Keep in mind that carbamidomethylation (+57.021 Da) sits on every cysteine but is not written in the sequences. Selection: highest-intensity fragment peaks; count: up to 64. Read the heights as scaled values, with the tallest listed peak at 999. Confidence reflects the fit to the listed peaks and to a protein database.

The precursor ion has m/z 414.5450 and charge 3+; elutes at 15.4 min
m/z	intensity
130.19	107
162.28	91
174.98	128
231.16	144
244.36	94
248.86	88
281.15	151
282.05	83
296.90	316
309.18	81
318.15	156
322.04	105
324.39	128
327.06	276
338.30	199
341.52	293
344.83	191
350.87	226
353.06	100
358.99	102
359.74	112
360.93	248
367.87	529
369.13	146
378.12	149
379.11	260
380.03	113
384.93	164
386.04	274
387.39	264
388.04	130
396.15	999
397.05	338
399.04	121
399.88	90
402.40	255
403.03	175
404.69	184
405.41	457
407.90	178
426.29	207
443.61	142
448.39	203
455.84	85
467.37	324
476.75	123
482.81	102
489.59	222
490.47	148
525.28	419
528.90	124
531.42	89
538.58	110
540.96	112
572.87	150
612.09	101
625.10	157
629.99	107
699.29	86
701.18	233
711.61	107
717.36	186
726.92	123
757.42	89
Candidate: KAEPVSYEYR
Probability: 95%
Chemical formula: C56H84N14O18; Monoisotopic mass: 1240.6088 Da; Precursor error: +3.5 ppm; Bonds covered: 5 of 9; Protein's organism: Trichococcus patagoniensis
Peak identities: 174.98 [y(1)], 338.30 [y(2)], 426.29 [b(4)], 467.37 [y(3)], 525.28 [b(5)], 717.36 [y(5)]

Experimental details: The sample derives from Trichococcus patagoniensis. Cells lysed by French press; 40 µg protein run briefly on SDS gel, Coomassie stained, reduced and carbamidomethylated, cut into 4 slices, in-gel trypsin digestion; nanoLC–LTQ-Orbitrap XL MS/MS. Conditions of this sample: strain: DSM 18806T; material: cells; treatment: growth at 30 °C; extract: French press lysate, in-gel tryptic digest; fraction: gel slice a. Protein cleavage by trypsin. The peptide ions were fragmented by CID. Fragment masses are of low resolution, good to about 0.5 m/z.